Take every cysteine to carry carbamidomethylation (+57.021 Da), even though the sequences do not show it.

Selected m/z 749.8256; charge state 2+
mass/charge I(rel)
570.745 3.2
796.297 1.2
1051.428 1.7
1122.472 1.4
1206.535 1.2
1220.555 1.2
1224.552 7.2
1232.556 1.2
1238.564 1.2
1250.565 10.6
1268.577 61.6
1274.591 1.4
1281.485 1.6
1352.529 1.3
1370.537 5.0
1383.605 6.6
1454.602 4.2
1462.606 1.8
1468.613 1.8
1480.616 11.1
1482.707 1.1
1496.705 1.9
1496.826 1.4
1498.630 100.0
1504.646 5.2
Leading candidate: DDPSQSTNVLGEAK, carrying a potassium ion in place of a proton (+37.956 Da) at an undetermined site (0.40)
Measured neutral mass: 1497.637 Da
Labelled peaks: 1281.485 b12; 1352.529 b13; 1383.605 y13

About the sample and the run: This sample is of Homo sapiens origin. The sample: strain: Caco-2; material: cells. The digesting enzyme was trypsin. The measurements were made on Q Exactive. Charge deconvolution was applied to those fragments whose charge was readable.